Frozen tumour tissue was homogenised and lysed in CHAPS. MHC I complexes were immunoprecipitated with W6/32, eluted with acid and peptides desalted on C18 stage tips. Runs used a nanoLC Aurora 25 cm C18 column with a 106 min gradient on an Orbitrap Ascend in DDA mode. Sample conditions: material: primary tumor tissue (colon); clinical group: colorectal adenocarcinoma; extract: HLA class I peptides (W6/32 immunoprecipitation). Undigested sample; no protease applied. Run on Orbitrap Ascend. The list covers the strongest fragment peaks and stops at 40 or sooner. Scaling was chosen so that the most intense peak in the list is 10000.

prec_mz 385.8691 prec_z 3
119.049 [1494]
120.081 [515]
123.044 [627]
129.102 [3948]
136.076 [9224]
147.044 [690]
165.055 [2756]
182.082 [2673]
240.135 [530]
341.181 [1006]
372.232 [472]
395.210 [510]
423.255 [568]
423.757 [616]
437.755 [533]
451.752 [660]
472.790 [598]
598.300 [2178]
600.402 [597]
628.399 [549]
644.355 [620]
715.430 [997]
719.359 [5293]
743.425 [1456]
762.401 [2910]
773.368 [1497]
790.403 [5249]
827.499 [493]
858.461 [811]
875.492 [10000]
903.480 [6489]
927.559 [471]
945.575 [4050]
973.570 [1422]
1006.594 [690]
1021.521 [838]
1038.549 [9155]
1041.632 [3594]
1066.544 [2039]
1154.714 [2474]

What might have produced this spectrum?
NRYERAIYA
Confidence: 0.85

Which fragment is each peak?
136.076: Imm-Y
719.359: b5+
762.401: a6+
773.368: b6-NH3+
790.403: b6+
903.480: b7+
1038.549: a8+
1066.544: b8+

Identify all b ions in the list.
b5, b6, b7 and b8.

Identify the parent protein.
Nuclear pore complex protein Nup107 (NUP107, P57740), residues 421 to 429.

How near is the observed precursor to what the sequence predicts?
By calculation the m/z is 385.8684, which means an error of +1.9 ppm.

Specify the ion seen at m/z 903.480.
The peak at m/z 903.480 is assigned to b7+, which represents the first 7 residues (NRYERAI), charge 1+.